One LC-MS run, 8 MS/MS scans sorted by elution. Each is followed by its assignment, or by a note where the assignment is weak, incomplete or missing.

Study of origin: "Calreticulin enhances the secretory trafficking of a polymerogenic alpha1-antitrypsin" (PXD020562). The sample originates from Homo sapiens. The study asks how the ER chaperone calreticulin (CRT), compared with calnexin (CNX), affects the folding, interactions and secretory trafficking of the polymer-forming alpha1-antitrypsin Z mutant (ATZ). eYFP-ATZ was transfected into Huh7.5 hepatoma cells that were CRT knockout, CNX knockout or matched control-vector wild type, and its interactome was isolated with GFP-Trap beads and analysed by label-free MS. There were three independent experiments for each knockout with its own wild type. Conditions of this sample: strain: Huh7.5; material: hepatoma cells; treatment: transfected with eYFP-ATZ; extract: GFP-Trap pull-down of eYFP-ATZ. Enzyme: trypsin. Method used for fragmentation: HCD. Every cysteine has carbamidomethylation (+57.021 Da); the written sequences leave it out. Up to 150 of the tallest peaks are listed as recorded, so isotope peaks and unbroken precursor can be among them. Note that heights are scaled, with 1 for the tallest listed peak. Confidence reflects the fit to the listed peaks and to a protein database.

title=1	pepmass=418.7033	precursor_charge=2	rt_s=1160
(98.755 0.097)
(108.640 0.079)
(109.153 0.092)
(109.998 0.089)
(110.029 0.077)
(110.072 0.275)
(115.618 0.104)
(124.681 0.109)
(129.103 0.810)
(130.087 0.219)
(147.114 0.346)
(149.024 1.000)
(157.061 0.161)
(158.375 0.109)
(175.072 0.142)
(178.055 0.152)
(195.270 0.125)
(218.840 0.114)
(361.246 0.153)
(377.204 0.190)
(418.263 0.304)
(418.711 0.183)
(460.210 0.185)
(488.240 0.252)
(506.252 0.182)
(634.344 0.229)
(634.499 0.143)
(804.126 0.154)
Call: SDKETEK 0.95
Mods: none
Calculated mass: 835.3923 Da
Share of listed intensity explained: 42%
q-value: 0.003
Protein match: Cytoskeleton-associated protein 5 (CKAP5, Q14008)
Protein's organism: Homo sapiens
Annotated peaks:
y1-H2O	129.103
y1-NH3	130.087
y1	147.114
a2	175.072
y3	377.204
b4	460.210
y4-H2O	488.240
y4	506.252
y5	634.344

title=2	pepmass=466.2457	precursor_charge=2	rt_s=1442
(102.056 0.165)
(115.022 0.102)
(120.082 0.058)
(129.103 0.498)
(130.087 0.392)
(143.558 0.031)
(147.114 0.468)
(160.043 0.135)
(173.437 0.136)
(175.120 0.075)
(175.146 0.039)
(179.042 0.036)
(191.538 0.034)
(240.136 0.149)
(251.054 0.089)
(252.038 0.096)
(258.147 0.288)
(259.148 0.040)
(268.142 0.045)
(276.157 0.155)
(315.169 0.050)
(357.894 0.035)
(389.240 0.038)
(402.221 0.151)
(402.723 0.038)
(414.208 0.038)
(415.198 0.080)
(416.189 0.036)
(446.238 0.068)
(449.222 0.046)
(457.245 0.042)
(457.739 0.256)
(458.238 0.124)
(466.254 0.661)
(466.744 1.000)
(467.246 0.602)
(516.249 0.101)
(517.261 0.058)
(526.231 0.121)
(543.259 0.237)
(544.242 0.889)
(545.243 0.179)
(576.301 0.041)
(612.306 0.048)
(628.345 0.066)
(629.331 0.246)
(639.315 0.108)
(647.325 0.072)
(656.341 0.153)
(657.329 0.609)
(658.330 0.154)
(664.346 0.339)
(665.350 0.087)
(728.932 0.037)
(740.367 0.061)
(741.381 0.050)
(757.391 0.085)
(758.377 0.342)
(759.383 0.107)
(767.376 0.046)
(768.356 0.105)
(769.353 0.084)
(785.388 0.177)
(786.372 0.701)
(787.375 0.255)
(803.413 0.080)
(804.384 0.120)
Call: QREELEK 0.99
Mods: none
Calculated mass: 930.4771 Da
Share of listed intensity explained: 37%
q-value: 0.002
Annotated peaks:
imm(E)	102.056
y1-H2O	129.103
y1-NH3	130.087
y1	147.114
y2-H2O	258.147
y2-H2O isotope	259.148
b2-NH3	268.142
y2	276.157
y5-H2O++	315.169
y3	389.240
y6++	402.221
y6++ isotope	402.723
b3	414.208
internal REE	415.198
p-H2O++	457.245
p-NH3++	457.739
p-NH3++ isotope	458.238
b4-NH3	526.231
b4	543.259
a5	628.345
y5-H2O	629.331
b5-NH3	639.315
y5	647.325
b5	656.341
a6	757.391
b6-H2O	767.376
b6-NH3	768.356
b6-NH3 isotope	769.353
b6	785.388
y6	803.413

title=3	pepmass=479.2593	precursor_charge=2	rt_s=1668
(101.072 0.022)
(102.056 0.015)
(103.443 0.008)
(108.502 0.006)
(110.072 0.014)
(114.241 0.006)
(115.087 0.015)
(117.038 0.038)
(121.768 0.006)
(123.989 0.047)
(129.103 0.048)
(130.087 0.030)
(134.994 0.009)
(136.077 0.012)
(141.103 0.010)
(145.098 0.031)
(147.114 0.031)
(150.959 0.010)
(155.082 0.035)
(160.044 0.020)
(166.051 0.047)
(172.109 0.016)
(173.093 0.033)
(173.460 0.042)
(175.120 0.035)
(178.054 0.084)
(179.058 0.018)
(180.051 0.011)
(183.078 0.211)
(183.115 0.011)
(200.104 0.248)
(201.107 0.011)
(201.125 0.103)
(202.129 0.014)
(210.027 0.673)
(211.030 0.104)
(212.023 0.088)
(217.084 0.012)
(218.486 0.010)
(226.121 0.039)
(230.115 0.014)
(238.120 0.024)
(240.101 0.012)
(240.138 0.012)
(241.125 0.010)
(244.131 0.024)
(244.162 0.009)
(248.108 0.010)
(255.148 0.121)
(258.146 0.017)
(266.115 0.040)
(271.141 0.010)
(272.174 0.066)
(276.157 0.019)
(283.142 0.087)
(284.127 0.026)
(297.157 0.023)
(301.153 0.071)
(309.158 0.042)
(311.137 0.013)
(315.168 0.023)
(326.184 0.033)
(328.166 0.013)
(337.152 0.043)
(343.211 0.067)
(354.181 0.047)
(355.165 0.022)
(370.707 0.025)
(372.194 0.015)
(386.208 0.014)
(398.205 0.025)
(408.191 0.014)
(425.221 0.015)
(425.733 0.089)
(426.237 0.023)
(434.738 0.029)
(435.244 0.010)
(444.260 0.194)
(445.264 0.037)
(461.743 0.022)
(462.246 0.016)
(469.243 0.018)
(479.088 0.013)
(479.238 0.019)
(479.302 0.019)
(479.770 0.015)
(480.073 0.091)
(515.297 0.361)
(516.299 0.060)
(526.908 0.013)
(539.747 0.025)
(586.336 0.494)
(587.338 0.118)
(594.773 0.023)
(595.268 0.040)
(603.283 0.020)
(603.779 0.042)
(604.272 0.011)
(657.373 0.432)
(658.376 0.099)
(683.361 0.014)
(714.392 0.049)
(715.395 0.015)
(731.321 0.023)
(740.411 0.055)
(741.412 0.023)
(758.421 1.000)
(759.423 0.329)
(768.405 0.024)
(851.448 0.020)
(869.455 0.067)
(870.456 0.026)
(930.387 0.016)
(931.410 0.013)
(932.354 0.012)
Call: ATAQPSQVR 0.90
Mods: none
Calculated mass: 956.5039 Da
Share of listed intensity explained: 16%
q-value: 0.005
Protein match: Ferritin heavy polypeptide-like 17 (FTHL17, Q9BXU8)
Protein's organism: Homo sapiens
Annotated peaks:
imm(Q)	101.072
a2	145.098
b2-H2O	155.082
b2	173.093
y1	175.120
b3-H2O	226.121
b3	244.131
b4-H2O	354.181
b4-NH3	355.165
b4	372.194
y8-H2O++	434.738
y8-H2O++ isotope	435.244
b5	469.243
y5	586.336
y5 isotope	587.338
y6	714.392
y6 isotope	715.395
y7-NH3	768.405
y8-NH3	869.455
y8-NH3 isotope	870.456

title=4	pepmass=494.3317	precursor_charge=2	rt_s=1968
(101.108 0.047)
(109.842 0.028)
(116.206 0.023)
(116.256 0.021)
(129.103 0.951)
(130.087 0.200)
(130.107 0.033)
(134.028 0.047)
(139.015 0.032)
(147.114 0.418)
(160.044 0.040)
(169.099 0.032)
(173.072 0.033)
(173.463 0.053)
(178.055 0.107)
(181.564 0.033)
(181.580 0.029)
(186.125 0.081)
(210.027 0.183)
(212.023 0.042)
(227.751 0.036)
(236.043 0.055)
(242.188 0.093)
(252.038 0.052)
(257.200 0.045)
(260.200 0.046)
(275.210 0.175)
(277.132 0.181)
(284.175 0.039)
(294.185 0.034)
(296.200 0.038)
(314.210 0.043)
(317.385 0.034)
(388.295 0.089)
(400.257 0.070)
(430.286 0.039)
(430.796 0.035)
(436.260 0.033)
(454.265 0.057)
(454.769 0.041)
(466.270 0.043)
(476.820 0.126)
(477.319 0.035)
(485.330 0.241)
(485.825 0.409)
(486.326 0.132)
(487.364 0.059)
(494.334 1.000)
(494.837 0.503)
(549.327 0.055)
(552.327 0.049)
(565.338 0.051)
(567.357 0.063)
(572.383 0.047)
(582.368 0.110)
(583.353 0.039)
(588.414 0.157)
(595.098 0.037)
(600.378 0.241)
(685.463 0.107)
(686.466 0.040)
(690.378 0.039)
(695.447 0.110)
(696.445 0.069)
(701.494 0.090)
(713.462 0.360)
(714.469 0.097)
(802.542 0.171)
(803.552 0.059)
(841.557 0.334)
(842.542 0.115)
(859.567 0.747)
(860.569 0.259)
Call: KGTLTVLKK 0.99
Mods: none
Calculated mass: 986.6488 Da
Share of listed intensity explained: 81%
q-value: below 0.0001
Protein match: LIM domain and actin-binding protein 1 (LIMA1, Q9UHB6)
Protein's organism: Homo sapiens
Annotated peaks:
a1	101.108
y1-H2O	129.103
y1-NH3	130.087
y1-H2O isotope	130.107
y1	147.114
b2-NH3	169.099
b2	186.125
internal LK	242.188
y2-H2O	257.200
y2	275.210
internal LTV-H2O	296.200
internal LTV	314.210
y3	388.295
b4	400.257
y8++	430.286
p-H2O++	485.330
p-NH3++	485.825
p-NH3++ isotope	486.326
y4	487.364
p++	494.334
p++ isotope	494.837
a6	572.383
b6-H2O	582.368
b6-NH3	583.353
y5	588.414
b6	600.378
a7	685.463
a7 isotope	686.466
b7-H2O	695.447
b7-H2O isotope	696.445
y6	701.494
b7	713.462
b7 isotope	714.469
y7	802.542
y7 isotope	803.552
b8	841.557
y8-NH3	842.542
y8	859.567
y8 isotope	860.569

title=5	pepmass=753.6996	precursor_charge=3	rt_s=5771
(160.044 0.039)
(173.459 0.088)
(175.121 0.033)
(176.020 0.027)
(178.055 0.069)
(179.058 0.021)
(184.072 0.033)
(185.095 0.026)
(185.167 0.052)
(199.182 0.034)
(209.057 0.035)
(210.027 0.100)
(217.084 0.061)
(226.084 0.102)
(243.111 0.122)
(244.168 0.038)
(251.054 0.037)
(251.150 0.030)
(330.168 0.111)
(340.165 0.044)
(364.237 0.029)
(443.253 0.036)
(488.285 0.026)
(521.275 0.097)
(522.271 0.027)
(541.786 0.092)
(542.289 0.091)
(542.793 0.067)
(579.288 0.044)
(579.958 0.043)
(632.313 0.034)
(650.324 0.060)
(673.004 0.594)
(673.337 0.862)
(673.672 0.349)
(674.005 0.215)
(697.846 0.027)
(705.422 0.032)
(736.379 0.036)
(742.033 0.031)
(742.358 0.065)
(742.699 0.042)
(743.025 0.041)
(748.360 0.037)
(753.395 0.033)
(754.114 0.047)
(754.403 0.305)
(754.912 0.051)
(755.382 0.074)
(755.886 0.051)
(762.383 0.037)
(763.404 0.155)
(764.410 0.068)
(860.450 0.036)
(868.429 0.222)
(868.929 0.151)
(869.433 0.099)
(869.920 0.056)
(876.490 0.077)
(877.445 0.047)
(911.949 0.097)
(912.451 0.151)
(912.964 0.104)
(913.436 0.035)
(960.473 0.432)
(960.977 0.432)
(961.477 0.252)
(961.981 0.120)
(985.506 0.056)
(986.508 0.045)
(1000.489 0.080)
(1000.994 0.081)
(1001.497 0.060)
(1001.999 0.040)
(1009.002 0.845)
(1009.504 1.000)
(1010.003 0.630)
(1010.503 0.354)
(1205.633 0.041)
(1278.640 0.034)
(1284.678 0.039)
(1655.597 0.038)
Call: NQPPSPEFVARPVGVCSMMR 0.90
Mods: only the fixed ones
Calculated mass: 2258.0758 Da
Share of listed intensity explained: 66%
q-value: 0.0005
Protein match: Guanidino acid hydrolase, mitochondrial (AGMAT, Q9BSE5)
Protein's organism: Homo sapiens
Annotated peaks:
y1	175.121
internal PS	185.095
b2-NH3	226.084
b2	243.111
b3	340.165
y11++	632.313
y18+++	673.004
y12-NH3++	673.337
y13++	755.382
y13++ isotope	755.886
b16++	868.429
b16++ isotope	868.929
b16++ 2nd isotope	869.433
b17++	911.949
b17++ isotope	912.451
y17++	960.473
y17++ isotope	960.977
y17++ 2nd isotope	961.477
y17++ 3rd isotope	961.981
y18-NH3++	1000.489
y18-NH3++ isotope	1000.994
y18-NH3++ 2nd isotope	1001.497
y18-NH3++ 3rd isotope	1001.999
y18++	1009.002
y18++ isotope	1009.504
y18++ 2nd isotope	1010.003
y18++ 3rd isotope	1010.503

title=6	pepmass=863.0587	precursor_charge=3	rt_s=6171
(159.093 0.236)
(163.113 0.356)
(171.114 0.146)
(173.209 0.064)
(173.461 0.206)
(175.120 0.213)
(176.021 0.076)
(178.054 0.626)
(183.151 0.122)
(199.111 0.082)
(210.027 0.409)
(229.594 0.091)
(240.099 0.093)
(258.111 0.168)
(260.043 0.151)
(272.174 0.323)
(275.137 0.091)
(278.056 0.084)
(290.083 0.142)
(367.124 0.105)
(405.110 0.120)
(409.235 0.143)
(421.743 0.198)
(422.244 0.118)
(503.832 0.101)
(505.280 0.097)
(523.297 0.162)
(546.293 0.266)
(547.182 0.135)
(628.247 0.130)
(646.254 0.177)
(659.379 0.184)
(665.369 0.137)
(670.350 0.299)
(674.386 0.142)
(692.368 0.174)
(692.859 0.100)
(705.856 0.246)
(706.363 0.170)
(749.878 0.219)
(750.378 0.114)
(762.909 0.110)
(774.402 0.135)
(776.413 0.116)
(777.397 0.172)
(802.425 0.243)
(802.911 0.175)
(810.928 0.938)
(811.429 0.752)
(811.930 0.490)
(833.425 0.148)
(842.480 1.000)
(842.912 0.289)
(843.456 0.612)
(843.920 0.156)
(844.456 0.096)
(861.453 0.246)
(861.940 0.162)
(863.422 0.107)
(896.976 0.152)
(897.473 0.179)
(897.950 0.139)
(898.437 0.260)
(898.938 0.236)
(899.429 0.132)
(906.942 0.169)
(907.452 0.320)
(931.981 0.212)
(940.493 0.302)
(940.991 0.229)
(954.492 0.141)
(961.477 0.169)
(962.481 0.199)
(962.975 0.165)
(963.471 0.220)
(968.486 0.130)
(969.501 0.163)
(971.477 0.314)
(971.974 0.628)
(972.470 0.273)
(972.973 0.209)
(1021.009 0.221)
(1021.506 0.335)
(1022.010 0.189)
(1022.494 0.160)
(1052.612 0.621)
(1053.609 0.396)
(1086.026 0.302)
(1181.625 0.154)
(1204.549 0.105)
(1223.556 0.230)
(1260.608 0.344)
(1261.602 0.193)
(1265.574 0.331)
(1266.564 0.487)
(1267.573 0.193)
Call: AADCEVEQWDSDEPIPAKELER 0.99
Mods: only the fixed ones
Calculated mass: 2586.1544 Da
Share of listed intensity explained: 39%
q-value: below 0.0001
Protein match: Glyoxylate reductase/hydroxypyruvate reductase (GRHPR, Q9UBQ7)
Protein's organism: Homo sapiens
Annotated peaks:
imm(W)	159.093
y1	175.120
b3-H2O	240.099
b3	258.111
internal DCE	405.110
y7++	421.743
y7++ isotope	422.244
y4	546.293
b5	547.182
b6-H2O	628.247
b6	646.254
y5	674.386
y12++	692.368
y13++	749.878
y13++ isotope	750.378
y7	842.480
y14++	842.912
y15-H2O++	897.950
y15-NH3++	898.437
y15-NH3++ isotope	898.938
y15++	906.942
y15++ isotope	907.452
y16-H2O++	962.481
y16-H2O++ isotope	962.975
y16-H2O++ 2nd isotope	963.471
y16++	971.477
y16++ isotope	971.974
y16++ 2nd isotope	972.470
y16++ 3rd isotope	972.973
y17++	1021.009
y17++ isotope	1021.506
y17++ 2nd isotope	1022.010
y9	1052.612
y9 isotope	1053.609

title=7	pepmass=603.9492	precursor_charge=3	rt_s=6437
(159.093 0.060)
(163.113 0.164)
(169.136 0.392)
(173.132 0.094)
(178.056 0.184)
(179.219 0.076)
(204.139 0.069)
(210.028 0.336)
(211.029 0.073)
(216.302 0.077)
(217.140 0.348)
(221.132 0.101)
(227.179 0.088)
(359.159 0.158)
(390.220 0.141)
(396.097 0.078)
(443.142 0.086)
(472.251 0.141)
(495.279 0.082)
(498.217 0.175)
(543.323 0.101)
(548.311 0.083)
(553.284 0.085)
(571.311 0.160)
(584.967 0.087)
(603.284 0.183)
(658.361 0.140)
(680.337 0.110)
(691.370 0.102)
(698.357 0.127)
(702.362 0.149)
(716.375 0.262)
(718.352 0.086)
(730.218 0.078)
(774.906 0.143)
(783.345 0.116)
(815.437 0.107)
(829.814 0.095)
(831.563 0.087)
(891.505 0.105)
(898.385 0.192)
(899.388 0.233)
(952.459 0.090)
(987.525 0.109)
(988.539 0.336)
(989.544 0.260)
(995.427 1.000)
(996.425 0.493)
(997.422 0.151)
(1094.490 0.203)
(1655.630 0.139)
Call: LMDDKLVPDDDYWGK 0.90
Mods: none
Calculated mass: 1808.8291 Da
Share of listed intensity explained: 43%
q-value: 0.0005
Protein match: Supervillin (SVIL, O95425)
Protein's organism: Homo sapiens
Annotated peaks:
imm(W)	159.093
y2	204.139
a2	217.140
y3	390.220
internal DDKL	472.251
y8++	498.217
y4	553.284
b6-H2O	698.357
b6	716.375
y6	783.345
b7	815.437
y7	898.385
y8	995.427
y8 isotope	996.425
y8 2nd isotope	997.422
y9	1094.490

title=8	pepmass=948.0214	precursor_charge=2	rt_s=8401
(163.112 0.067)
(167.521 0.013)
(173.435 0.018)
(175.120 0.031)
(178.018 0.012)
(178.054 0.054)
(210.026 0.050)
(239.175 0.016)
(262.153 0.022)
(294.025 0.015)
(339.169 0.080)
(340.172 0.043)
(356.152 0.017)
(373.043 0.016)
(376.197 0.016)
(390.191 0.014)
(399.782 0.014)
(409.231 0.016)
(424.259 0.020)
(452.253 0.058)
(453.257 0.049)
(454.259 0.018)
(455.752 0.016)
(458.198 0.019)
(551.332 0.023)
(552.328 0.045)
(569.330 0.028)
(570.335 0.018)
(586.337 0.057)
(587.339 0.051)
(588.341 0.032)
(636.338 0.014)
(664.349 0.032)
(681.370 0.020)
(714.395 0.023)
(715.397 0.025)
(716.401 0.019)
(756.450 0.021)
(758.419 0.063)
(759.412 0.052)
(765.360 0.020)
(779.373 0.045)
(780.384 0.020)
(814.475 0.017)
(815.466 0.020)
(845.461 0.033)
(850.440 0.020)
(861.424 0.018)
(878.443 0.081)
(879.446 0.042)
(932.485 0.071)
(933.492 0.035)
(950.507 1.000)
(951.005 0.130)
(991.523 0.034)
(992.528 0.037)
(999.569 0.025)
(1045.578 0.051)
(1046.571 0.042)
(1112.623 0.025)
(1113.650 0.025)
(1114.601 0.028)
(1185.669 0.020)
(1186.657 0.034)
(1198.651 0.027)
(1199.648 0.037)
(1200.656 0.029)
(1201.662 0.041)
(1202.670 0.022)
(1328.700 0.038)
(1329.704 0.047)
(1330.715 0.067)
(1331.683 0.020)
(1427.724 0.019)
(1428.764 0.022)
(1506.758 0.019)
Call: unidentified